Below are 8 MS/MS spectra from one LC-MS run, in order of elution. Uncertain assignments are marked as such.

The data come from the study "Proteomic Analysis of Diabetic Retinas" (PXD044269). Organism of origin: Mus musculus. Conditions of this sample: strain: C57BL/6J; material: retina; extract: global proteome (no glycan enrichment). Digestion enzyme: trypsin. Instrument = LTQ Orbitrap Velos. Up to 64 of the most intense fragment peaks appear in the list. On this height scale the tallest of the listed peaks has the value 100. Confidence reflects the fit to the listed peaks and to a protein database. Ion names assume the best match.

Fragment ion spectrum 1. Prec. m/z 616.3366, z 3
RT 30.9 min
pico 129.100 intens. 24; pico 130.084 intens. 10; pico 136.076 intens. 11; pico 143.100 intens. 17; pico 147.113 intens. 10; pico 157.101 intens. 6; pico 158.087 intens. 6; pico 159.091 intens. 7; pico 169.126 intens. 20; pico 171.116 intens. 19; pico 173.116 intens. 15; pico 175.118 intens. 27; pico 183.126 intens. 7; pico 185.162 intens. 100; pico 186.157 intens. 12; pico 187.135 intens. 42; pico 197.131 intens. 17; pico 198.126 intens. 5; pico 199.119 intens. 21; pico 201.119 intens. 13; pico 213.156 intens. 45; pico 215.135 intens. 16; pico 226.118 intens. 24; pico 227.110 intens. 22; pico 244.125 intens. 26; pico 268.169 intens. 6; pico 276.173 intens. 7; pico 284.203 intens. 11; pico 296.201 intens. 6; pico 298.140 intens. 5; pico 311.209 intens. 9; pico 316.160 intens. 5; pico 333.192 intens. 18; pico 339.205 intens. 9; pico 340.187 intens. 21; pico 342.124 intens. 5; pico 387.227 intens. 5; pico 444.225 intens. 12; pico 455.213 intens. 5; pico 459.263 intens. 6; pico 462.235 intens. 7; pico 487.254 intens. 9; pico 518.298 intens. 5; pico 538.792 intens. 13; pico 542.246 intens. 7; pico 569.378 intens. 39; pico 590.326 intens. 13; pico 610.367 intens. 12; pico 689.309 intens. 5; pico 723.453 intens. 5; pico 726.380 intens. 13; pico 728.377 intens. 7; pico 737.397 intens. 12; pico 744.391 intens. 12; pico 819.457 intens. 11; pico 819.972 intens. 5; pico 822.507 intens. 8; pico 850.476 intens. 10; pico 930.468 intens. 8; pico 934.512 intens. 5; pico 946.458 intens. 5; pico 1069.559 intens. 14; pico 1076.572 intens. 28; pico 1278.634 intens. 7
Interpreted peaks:
147.113,y1
333.192,y2
462.235,y3
590.326,y4
737.397,y5
850.476,y6
1076.572,y8
538.792,y8(2+)
1278.634,y10
213.156,b2
130.084,y1-NH3
444.225,y3-H2O
185.162,a2
340.187,internal PEL
455.213,internal DPEL
487.254,internal PELF
518.298,internal ELFK
744.391,internal PELFKE
159.091,W immonium
Rank 1: IVAATLSDPELFKEWK
Posterior probability: 99%

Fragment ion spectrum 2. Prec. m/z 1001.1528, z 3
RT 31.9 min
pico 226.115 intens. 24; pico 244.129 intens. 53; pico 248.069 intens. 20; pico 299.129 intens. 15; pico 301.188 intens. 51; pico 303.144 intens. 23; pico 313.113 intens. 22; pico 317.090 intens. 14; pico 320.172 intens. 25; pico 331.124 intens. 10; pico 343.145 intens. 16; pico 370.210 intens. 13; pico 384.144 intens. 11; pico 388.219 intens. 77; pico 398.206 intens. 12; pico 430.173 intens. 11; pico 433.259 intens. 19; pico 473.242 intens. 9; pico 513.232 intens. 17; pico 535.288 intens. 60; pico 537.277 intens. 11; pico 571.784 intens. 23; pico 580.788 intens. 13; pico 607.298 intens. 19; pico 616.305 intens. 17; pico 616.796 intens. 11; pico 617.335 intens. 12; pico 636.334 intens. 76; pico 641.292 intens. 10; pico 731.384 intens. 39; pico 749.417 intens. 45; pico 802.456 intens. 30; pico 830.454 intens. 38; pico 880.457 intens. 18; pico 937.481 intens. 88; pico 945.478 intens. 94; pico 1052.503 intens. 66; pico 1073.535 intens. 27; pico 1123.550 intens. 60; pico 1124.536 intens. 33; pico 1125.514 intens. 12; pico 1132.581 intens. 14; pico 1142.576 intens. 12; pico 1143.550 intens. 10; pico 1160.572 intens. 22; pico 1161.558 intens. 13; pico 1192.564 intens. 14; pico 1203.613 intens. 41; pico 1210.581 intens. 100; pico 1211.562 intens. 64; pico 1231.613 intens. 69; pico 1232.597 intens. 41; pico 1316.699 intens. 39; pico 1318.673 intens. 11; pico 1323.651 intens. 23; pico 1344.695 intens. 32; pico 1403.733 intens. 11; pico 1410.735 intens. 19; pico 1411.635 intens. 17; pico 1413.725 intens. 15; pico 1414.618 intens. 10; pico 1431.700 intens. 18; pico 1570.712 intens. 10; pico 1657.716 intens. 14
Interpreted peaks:
301.188,y3
388.219,y4
535.288,y5
636.334,y6
749.417,y7
880.457,y8
937.481,y9
1052.503,y10
1123.550,y11
1210.581,y12
1323.651,y13
1570.712,y15
320.172,b2
433.259,b3
617.335,b5
731.384,b6
830.454,b7
945.478,b8
473.242,b8(2+)
1073.535,b9
537.277,b9(2+)
1160.572,b10
580.788,b10(2+)
1231.613,b11
616.305,b11(2+)
1344.695,b12
370.210,y4-H2O
1192.564,y12-H2O
303.144,b2-NH3
1142.576,b10-H2O
1143.550,b10-NH3
571.784,b10-H2O(2+)
607.298,b11-H2O(2+)
1413.725,b13-H2O
802.456,a7
1132.581,a10
1203.613,a11
1316.699,a12
248.069,internal SC[+57.0215]
313.113,internal DQS-H2O
331.124,internal DQS
398.206,internal PSNV
513.232,internal PSNVD
641.292,internal PSNVDQ
Rank 1: YRLPSNVDQSALSC[+57.0215]SLSADGMLTFSGPK
Posterior probability: 99%

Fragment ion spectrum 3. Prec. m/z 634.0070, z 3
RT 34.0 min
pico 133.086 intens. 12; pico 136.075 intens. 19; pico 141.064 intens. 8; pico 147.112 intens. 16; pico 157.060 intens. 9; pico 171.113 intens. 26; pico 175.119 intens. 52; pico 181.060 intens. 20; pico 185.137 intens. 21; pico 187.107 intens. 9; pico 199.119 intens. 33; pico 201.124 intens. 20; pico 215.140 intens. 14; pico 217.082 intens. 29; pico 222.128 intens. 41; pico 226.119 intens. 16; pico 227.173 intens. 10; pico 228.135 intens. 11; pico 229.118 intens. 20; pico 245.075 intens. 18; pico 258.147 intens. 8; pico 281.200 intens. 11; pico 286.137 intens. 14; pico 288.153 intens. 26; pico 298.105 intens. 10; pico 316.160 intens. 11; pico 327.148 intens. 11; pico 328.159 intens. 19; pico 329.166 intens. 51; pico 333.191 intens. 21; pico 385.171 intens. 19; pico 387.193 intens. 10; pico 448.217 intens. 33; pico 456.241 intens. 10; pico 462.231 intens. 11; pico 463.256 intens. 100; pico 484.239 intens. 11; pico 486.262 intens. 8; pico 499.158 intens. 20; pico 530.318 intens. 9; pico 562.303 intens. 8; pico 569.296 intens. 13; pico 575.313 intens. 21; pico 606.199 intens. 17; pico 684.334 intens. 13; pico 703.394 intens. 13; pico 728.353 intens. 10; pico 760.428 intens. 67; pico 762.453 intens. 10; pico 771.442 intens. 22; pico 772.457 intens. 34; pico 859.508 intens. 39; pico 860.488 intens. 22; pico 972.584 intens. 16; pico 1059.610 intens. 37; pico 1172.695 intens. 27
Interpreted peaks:
175.119,y1
333.191,y3
462.231,y4
575.313,y5
760.428,y7
859.508,y8
972.584,y9
1059.610,y10
530.318,y10(2+)
1172.695,y11
245.075,b2
316.160,y3-NH3
771.442,y15-NH3(2+)
217.082,a2
286.137,internal GEV
385.171,internal EPTG
484.239,internal PTGEV
Rank 1: DEPTGEVLSLVGKLEGTR
Posterior probability: 99%

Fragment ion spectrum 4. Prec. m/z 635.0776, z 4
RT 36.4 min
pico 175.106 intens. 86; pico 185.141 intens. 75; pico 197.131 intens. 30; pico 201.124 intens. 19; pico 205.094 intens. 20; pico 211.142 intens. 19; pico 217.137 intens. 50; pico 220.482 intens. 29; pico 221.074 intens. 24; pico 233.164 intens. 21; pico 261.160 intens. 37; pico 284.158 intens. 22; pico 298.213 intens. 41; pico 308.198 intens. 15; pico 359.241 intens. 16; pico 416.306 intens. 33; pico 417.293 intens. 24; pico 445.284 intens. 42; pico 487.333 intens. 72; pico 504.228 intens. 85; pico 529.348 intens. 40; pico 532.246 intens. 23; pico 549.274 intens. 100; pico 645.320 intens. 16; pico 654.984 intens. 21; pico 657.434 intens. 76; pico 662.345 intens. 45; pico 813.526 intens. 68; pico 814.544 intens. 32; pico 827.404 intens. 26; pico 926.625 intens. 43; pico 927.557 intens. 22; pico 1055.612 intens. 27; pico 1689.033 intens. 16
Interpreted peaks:
416.306,y3
487.333,y4
657.434,y6
813.526,y8
926.625,y9
217.137,a2
298.213,internal LAL
Rank 1: LMESHGFEEYMKELGVGLALRK
Posterior probability: 60%
Next best: another sequence or form (40%)

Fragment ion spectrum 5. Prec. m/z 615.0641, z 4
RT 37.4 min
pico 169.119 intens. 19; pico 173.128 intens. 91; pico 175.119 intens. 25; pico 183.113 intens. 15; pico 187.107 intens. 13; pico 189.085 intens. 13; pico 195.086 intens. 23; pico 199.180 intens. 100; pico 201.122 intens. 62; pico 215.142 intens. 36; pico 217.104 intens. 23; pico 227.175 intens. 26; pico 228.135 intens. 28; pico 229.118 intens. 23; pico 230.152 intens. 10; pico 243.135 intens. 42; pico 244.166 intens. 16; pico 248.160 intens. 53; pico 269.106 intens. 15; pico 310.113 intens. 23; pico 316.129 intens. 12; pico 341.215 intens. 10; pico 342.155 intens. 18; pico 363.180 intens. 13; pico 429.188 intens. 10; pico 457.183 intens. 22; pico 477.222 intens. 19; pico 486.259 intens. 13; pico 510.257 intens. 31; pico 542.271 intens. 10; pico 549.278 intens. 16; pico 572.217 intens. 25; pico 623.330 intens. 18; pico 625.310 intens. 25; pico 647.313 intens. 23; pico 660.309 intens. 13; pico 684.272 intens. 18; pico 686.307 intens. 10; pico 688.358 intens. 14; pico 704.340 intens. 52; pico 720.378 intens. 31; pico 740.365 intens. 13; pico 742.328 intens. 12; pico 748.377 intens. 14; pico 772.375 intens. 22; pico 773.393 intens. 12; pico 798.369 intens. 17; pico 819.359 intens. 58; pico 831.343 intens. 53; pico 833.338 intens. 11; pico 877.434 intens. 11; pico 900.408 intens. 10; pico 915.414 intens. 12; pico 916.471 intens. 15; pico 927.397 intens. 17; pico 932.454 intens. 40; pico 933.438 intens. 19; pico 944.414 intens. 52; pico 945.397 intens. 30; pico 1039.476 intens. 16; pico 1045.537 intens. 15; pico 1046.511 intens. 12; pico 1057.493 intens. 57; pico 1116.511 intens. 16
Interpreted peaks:
248.160,y2
510.257,y4
647.313,y5
704.340,y6
819.359,y7
932.454,y8
1045.537,y9
227.175,b2
1057.493,b10
230.152,y2-H2O
915.414,y8-NH3
1039.476,b10-H2O
199.180,a2
310.113,internal DGH
342.155,internal FGH
429.188,internal FGHS
457.183,internal DGHF
Rank 1: LLFGHSTEGDILELIDGHFDTK
Posterior probability: 90%

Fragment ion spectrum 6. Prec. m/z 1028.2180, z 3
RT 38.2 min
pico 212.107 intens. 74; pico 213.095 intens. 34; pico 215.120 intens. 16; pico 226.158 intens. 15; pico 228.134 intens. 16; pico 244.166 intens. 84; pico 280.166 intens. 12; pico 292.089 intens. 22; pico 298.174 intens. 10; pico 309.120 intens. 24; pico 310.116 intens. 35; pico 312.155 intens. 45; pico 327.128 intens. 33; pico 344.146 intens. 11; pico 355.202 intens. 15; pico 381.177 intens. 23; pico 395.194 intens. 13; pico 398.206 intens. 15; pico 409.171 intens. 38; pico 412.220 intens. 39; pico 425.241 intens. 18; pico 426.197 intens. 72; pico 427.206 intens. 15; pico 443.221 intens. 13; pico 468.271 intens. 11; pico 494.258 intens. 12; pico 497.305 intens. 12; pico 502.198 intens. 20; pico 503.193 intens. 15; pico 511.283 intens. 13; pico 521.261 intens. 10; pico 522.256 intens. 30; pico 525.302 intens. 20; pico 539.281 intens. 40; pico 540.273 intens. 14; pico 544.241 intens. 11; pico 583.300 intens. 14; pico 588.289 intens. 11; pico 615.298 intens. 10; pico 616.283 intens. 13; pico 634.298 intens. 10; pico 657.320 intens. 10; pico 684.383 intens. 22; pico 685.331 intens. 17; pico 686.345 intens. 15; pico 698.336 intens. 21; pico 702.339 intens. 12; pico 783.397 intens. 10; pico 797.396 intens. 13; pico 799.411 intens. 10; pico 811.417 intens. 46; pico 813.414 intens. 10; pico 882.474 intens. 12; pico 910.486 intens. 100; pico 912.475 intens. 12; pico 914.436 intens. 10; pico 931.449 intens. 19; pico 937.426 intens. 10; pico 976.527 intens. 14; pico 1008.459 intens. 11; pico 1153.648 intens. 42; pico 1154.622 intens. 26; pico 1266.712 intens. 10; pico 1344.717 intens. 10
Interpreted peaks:
244.166,y2
1153.648,y10
1266.712,y11
212.107,b2
327.128,b3
426.197,b4
539.281,b5
702.339,b6
799.411,b7
976.527,y18-H2O(2+)
309.120,b3-H2O
409.171,b4-NH3
522.256,b5-NH3
685.331,b6-NH3
398.206,a4
511.283,a5
280.166,internal PSL-H2O
298.174,internal PSL
312.155,internal PDV
344.146,internal IDD
412.220,internal PSLN
425.241,internal PDVL
525.302,internal PSLNI
698.336,internal PEKIDD
Rank 1: NPDVLYPSLNIGSFDLAIPEKIDDLVPK
Posterior probability: 90%

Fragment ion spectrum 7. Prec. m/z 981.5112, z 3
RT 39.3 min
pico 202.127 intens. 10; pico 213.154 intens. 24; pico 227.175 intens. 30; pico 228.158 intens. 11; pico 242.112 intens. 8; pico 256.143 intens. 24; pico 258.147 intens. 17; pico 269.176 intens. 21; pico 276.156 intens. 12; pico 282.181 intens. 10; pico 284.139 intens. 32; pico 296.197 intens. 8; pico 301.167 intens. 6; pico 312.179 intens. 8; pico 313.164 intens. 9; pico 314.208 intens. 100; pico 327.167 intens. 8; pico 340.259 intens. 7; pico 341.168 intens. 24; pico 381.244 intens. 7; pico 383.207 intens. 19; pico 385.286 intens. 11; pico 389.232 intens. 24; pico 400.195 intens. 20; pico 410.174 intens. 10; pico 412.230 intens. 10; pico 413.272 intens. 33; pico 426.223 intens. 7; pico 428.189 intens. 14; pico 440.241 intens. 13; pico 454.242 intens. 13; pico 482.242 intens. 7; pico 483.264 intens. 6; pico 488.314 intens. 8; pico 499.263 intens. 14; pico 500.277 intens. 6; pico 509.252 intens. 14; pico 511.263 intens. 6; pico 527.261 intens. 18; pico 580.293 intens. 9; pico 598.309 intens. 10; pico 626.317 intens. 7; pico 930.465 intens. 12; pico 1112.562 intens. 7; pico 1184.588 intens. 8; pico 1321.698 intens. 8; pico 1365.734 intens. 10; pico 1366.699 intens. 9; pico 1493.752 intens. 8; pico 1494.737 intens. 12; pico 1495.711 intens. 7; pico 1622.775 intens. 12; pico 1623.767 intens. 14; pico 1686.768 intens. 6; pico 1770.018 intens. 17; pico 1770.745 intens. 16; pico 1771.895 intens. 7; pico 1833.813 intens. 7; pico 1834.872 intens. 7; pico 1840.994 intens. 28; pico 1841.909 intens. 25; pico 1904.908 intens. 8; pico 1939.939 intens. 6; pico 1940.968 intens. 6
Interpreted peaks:
276.156,y2
389.232,y3
488.314,y4
1904.908,y16
314.208,b3
413.272,b4
258.147,y2-H2O
296.197,b3-H2O
242.112,internal SGP
383.207,internal PWV
428.189,internal SGPW
454.242,internal PWVA
Rank 1: SLIVVSGPWVAFEQSAFRGEM[+15.9949]FVLEK
Posterior probability: 60%
Next best: another sequence or form (40%)

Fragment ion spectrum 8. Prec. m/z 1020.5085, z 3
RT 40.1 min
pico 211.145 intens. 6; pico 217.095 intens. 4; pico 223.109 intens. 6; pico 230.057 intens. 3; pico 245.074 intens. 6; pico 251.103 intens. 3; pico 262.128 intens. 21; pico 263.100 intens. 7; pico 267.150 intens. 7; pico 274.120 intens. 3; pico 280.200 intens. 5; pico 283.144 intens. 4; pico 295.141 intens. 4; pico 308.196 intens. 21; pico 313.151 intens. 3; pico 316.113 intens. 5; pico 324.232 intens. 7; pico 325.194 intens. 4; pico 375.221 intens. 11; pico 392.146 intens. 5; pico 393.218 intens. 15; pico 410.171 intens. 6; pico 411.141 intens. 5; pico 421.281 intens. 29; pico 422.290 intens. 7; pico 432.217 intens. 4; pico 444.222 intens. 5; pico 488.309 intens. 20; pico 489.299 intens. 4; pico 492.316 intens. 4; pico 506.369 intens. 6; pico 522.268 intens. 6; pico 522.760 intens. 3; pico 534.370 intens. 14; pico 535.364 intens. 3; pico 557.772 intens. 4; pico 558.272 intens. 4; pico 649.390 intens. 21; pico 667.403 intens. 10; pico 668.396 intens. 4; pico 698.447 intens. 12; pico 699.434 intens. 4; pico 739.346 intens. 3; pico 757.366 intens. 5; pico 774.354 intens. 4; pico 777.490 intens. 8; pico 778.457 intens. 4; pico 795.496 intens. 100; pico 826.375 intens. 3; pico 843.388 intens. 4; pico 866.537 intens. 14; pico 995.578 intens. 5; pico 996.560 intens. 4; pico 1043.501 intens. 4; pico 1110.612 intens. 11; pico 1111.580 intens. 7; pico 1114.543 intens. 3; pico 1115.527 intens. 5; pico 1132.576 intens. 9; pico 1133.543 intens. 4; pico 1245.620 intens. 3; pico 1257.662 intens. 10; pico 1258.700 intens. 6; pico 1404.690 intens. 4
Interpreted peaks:
375.221,y3
488.309,y4
698.447,y6
795.496,y7
866.537,y8
995.578,y9
1110.612,y10
1257.662,y11
1043.501,y18(2+)
432.217,b4
1132.576,b12
777.490,y7-H2O
778.457,y7-NH3
757.366,b8-NH3
843.388,b9-H2O
1114.543,b12-H2O
1115.527,b12-NH3
211.145,internal PI
223.109,internal SY-CO
251.103,internal SY
274.120,internal LC[+57.0215]
308.196,internal PPI
313.151,internal GGPT
316.113,internal DEA
392.146,internal FDE
410.171,internal FFD
421.281,internal PPIL
649.390,internal PPILLD
Rank 1: FNLGGPTSSISALC[+57.0215]SYFFDEAPPILLDK
Posterior probability: 90%